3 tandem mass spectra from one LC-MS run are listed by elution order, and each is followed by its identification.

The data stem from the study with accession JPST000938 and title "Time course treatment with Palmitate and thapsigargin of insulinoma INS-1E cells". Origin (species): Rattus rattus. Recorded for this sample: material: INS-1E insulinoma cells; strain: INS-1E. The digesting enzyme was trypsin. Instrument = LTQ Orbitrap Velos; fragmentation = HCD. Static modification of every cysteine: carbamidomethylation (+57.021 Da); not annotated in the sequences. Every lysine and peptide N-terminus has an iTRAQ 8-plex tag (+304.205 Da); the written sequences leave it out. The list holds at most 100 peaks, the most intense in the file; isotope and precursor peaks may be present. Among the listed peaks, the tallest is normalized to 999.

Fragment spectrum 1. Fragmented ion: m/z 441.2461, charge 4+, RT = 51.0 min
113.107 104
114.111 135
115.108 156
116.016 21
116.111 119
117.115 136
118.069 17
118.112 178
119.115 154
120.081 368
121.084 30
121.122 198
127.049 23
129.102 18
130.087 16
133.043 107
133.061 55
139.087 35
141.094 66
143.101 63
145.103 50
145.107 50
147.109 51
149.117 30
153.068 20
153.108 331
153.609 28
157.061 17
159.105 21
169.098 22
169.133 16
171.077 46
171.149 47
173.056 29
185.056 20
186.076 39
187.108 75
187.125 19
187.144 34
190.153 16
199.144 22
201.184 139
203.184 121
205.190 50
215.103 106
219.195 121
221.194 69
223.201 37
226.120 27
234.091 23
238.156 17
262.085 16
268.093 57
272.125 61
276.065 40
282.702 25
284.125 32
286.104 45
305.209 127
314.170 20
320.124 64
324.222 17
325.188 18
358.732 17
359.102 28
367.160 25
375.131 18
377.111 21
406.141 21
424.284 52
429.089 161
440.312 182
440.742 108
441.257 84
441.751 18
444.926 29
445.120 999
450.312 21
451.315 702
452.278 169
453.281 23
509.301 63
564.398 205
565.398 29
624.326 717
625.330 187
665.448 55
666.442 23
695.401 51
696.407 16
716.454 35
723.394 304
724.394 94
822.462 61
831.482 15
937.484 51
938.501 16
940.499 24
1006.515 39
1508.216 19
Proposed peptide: FGDVVDCTLK
How sure: 0.99
Lower-ranked matches: nothing close
Neutral mass: 1760.955 Da
Peak annotations: 451.32 y_1, 564.40 y_2, 282.70 y_2(2+), 665.45 y_3, 940.50 y_5, 314.17 y_8(4+), 452.28 b_1, 509.30 b_2, 624.33 b_3, 723.39 b_4, 822.46 b_5, 937.48 b_6, 324.22 y_3-18(2+), 424.28 a_1, 695.40 a_4, 272.13 internal-GDV, 359.10 internal-DCT-18, 375.13 internal-VDC, 377.11 internal-DCT, 133.04 Imm-C(cam), 305.21 whole tag, 113.11 tag reporter, 114.11 tag reporter, 115.11 tag reporter, 116.11 tag reporter, 117.12 tag reporter, 118.11 tag reporter, 119.12 tag reporter, 121.12 tag reporter, 453.28 b_1 M+1, 565.40 y_2 M+1, 625.33 b_3 M+1, 666.44 y_3 M+1, 696.41 a_4 M+1, 724.39 b_4 M+1, 938.50 b_6 M+1

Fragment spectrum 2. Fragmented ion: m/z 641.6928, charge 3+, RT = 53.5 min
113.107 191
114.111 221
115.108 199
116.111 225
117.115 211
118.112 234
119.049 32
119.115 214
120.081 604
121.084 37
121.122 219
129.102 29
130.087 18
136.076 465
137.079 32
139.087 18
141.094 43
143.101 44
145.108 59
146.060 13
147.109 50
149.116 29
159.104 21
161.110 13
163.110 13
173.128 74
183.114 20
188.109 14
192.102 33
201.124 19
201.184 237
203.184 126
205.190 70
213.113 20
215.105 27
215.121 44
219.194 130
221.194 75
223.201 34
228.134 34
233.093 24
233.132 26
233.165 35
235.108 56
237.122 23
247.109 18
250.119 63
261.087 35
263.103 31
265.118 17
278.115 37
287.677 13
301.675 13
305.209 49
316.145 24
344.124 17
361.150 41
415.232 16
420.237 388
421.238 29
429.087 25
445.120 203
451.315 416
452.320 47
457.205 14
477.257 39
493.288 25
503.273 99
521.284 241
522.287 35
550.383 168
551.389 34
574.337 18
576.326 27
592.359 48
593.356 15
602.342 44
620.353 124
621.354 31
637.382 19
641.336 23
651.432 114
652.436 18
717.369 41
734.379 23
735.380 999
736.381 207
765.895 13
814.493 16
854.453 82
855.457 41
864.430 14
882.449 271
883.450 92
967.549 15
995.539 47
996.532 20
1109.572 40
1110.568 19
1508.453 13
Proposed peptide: DTVDFLNYTVK
How sure: 0.99
Lower-ranked matches: nothing close
Neutral mass: 1922.057 Da
Peak annotations: 451.32 y_1, 550.38 y_2, 651.43 y_3, 814.49 y_4, 420.24 b_1, 521.28 b_2, 620.35 b_3, 735.38 b_4, 882.45 b_5, 995.54 b_6, 1109.57 b_7, 503.27 b_2-18, 602.34 b_3-18, 717.37 b_4-18, 864.43 b_5-18, 493.29 a_2, 592.36 a_3, 854.45 a_5, 173.13 internal-TV-28, 183.11 internal-TV-18, 201.12 internal-TV, 215.11 internal-VD, 228.13 internal-LN, 235.11 internal-DF-28, 237.12 internal-YT-28, 247.11 internal-YT-18, 250.12 internal-NY-28, 263.10 internal-DF, 265.12 internal-YT, 278.12 internal-NY, 316.15 internal-TVD, 136.08 Imm-Y, 305.21 whole tag, 113.11 tag reporter, 114.11 tag reporter, 115.11 tag reporter, 116.11 tag reporter, 117.12 tag reporter, 118.11 tag reporter, 119.12 tag reporter, 121.12 tag reporter, 137.08 Imm-Y M+1, 421.24 b_1 M+1, 452.32 y_1 M+1, 522.29 b_2 M+1, 551.39 y_2 M+1, 593.36 a_3 M+1, 621.35 b_3 M+1, 652.44 y_3 M+1, 736.38 b_4 M+1, 855.46 a_5 M+1, 883.45 b_5 M+1, 996.53 b_6 M+1, 1110.57 b_7 M+1

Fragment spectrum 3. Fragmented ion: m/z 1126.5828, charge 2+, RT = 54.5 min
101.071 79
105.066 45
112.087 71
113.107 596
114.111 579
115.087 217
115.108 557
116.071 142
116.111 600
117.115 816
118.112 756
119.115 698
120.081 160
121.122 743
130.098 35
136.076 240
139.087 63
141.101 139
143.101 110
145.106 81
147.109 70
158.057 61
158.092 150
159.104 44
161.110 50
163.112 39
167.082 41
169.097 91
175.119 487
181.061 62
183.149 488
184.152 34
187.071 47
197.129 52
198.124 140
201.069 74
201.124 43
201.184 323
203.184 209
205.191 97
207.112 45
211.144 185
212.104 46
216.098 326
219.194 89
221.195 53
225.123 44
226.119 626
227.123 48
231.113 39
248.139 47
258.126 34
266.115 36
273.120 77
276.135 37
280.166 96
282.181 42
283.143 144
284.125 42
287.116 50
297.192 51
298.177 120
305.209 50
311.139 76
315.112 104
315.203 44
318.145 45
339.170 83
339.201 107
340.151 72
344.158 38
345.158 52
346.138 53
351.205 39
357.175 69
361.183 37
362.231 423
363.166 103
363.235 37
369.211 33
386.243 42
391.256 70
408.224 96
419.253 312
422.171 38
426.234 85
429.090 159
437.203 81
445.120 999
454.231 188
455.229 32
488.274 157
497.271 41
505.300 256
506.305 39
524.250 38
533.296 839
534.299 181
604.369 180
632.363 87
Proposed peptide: GGNVPQLDAPISQFYADR
How sure: 0.90
Lower-ranked matches: nothing close
Neutral mass: 2251.151 Da
Peak annotations: 175.12 y_1, 361.18 y_3, 524.25 y_4, 362.23 b_1, 419.25 b_2, 533.30 b_3, 632.36 b_4, 158.09 y_1-17, 273.12 y_2-17, 344.16 y_3-17, 391.26 a_2, 505.30 a_3, 604.37 a_4, 280.17 internal-PIS-18, 282.18 internal-API, 284.13 internal-DAP, 298.18 internal-PIS, 339.20 internal-PQL, 345.16 internal-SQF-18, 357.18 internal-QLD, 363.17 internal-SQF, 369.21 internal-APIS, 426.23 internal-PISQ, 454.23 internal-PQLD, 101.07 Imm-Q, 112.09 Imm-R-17, 136.08 Imm-Y, 305.21 whole tag, 113.11 tag reporter, 114.11 tag reporter, 115.11 tag reporter, 116.11 tag reporter, 117.12 tag reporter, 118.11 tag reporter, 119.12 tag reporter, 121.12 tag reporter, 363.24 b_1 M+1, 455.23 internal-PQLD M+1, 506.31 a_3 M+1, 534.30 b_3 M+1